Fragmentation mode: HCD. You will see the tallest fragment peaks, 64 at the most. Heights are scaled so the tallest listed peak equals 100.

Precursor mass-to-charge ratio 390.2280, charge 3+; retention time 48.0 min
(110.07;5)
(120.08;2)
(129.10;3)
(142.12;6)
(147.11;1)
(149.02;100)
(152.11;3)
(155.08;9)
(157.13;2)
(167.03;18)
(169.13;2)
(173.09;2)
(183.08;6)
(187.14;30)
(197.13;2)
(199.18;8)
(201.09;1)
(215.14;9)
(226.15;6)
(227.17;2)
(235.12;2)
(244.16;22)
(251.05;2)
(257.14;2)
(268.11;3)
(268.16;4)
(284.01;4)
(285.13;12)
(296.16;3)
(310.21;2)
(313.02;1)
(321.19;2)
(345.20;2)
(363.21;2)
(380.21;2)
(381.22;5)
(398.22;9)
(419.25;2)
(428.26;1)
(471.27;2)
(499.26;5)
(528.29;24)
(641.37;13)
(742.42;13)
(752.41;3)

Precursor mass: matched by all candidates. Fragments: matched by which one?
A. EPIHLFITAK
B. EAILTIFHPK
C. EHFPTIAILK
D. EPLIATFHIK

B, namely EAILTIFHPK. Matches among the b and y ions: 1 for A, 8 for B, 2 for C and 1 for D.

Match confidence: 0.99
Fragment annotation: 110.07 [H immonium]; 120.08 [F immonium]; 129.10 [y1-H2O]; 147.11 [y1]; 173.09 [a2]; 183.08 [b2-H2O]; 201.09 [b2]; 226.15 [y2-H2O]; 244.16 [y2]; 296.16 [b3-H2O]; 321.19 [y5 2+]; 363.21 [y3-H2O]; 381.22 [y3]; 398.22 [internal IFH]; 419.25 [y7-H2O 2+]; 428.26 [y7 2+]; 499.26 [internal TIFH]; 528.29 [y4]; 742.42 [y6]